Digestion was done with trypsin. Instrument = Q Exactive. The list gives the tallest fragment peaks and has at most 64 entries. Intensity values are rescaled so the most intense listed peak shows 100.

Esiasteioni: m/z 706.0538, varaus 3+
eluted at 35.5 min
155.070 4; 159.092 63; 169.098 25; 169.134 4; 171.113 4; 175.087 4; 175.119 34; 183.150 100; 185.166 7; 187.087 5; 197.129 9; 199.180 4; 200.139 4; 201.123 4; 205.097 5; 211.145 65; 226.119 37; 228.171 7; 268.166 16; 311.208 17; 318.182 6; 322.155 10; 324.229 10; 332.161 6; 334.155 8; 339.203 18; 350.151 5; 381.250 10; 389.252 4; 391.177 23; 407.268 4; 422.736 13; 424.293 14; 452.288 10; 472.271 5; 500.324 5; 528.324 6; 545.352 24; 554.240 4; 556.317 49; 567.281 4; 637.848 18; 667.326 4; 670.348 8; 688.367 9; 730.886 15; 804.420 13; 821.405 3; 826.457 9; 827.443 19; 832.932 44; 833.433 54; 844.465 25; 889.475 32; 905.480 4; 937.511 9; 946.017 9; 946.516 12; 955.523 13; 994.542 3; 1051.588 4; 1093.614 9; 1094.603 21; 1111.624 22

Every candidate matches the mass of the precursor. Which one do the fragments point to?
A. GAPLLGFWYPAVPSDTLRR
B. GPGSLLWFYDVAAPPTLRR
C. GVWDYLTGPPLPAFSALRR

A fits best.

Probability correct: 99%
Peak labels: 175.119 y1, 545.352 y4, 844.465 y7, 422.736 y7++, 472.271 y8++, 1111.624 y10, 556.317 y10++, 637.848 y11++, 730.886 y12++, 804.420 y13++, 832.932 y14++, 889.475 y15++, 946.017 y16++, 994.542 y17++, 226.119 b3, 339.203 b4, 452.288 b5, 528.324 y4-NH3, 826.457 y7-H2O, 827.443 y7-NH3, 1093.614 y10-H2O, 1094.603 y10-NH3, 937.511 y16-NH3++, 311.208 a4, 424.293 a5, 169.098 int(AP), 169.134 int(VP-CO), 171.113 int(LG), 183.150 int(PL-CO), 197.129 int(VP), 205.097 int(GF), 211.145 int(PL), 268.166 int(PAV), 318.182 int(LGF), 322.155 int(WY-CO), 324.229 int(PLL), 332.161 int(YPA), 334.155 int(FW), 350.151 int(WY), 381.250 int(PLLG), 391.177 int(GFW), 554.240 int(GFWY), 567.281 int(PAVPSD), 670.348 int(PSDTLR), 159.092 W immonium, 833.433 y14++ isotope, 946.516 y16++ isotope